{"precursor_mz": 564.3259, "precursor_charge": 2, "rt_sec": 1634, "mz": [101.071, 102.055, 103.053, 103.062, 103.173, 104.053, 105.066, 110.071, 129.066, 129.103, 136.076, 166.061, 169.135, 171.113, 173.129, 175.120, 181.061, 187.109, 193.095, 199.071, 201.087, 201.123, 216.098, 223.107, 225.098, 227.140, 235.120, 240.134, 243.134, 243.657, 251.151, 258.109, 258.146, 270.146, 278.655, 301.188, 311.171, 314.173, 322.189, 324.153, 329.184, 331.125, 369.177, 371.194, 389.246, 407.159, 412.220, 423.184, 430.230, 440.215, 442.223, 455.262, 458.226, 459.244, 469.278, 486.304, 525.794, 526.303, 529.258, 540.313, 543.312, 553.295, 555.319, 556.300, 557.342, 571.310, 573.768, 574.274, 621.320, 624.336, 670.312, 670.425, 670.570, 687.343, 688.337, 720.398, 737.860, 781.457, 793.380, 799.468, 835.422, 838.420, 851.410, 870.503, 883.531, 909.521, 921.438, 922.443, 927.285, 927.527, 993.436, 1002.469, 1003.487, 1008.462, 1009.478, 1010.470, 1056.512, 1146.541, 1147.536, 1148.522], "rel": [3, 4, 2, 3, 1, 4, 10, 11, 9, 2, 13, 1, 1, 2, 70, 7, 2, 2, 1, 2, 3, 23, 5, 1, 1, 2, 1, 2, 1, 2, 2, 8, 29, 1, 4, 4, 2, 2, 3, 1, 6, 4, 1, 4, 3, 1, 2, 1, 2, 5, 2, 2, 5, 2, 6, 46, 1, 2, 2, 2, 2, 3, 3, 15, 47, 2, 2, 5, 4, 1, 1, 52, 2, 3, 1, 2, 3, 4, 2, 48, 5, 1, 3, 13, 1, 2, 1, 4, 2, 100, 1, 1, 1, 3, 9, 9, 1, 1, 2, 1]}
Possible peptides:
- SLGAELAPTIR [almost certain]
Molecular formula: C49H86N14O16
Theoretical neutral mass: 1126.6346 Da
Intensity explained: 74%
Bond coverage: 8 of 10
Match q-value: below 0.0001
Protein: Short-chain dehydrogenase/reductase SDR (Celly_3168, F0REH0)
Organism: Cellulophaga lytica
Observed mass: 1126.637 Da
Order not shown by the fragments: S1-L2, T9-I10
Marked peaks:
927.527	y9
173.129	a2
670.425	y6
799.468	y7
557.342	y5
486.304	y4
258.146	b3
201.123	b2
870.503	y8
129.066	internal GA
258.109	internal GAE
175.120	y1
329.184	b4
469.278	y4-NH3
440.215	b5-H2O
458.226	b5
301.188	a4
371.194	internal LGAE
102.055	E immonium
781.457	y7-H2O
101.071	internal GA-CO
553.295	b6-H2O
201.087	internal AE
389.246	y3
555.319	prec-H2O 2+
430.230	a5
543.312	a6
240.134	b3-H2O
314.173	internal AEL
171.113	internal LG
571.310	b6
311.171	b4-H2O
540.313	y5-NH3
455.262	y9-H2O 2+
909.521	y9-H2O
243.134	internal EL
624.336	b7-H2O
270.146	internal APT
Probable second peptide in the scan: SQDVLHSAYMPHFR [z=3] - b2 216.098, y2 322.189, b3 331.125, y3 459.244, y4 556.300, y5 687.343, y7 921.438

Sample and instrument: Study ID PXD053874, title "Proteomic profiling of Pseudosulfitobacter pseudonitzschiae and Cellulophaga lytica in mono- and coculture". The study's record names Cellulophaga lytica and Pseudosulfitobacter pseudonitzschiae. Proteins were cut into peptides with trypsin. The peptide ions were fragmented by HCD; the mass spectrometer was Orbitrap Exploris 480.